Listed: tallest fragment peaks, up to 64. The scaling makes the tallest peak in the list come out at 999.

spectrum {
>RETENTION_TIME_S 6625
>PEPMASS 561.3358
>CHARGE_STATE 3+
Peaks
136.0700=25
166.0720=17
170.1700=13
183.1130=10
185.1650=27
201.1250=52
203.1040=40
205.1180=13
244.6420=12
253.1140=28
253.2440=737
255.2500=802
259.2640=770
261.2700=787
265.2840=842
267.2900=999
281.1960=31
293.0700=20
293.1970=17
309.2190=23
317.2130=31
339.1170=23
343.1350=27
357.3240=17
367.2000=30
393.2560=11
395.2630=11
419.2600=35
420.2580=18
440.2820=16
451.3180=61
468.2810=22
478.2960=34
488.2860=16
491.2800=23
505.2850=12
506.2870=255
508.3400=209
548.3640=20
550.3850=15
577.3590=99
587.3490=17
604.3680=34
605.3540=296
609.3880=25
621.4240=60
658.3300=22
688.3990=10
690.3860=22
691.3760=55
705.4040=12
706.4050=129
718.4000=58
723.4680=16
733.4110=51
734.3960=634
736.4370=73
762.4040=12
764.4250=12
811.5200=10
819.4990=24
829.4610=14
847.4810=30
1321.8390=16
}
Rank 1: [TMTpro]-GGSVELVDIGK[TMTpro]
Confidence in the match: 0.99
Mods: a TMTpro tag on the N-terminus and a TMTpro tag on K11
Calculated mass: 1680.9907 Da
Precursor mass error: -3.1 ppm
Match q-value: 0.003
Taxon: Cricetulus griseus
Observed mass: 1680.986 Da
Peptide ends: one end was not made by the enzyme
Stretches of unproven order: G1-G2, V7-D8
Peak identities:
mz,ion
419.2600,b2
451.3180,y1
478.2960,a3
506.2870,b3
508.3400,y2
577.3590,a4
587.3490,b4-H2O
605.3540,b4
621.4240,y3
706.4050,a5
734.3960,b5
829.4610,b6-H2O
847.4810,b6

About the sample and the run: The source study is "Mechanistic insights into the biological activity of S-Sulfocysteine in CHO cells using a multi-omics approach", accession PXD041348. Derived from Cricetulus griseus. The study examines how S-sulfocysteine, a cysteine derivative used in feeds, is taken up and metabolized by antibody-producing CHO-K1 GS cells during a fed-batch process. Cells fed cysteine or S-sulfocysteine were sampled over culture days for metabolomics and TMT-based proteomics. These runs are high-pH fractions of one TMT-multiplexed day-10 proteome sample. Conditions of this sample: run type: fraction series; strain: CHO-K1 GS; material: cells; extract: tryptic peptides, high pH reversed-phase fraction; fraction: fraction 2. Proteins were digested with trypsin. Instrument used: timsTOF Pro.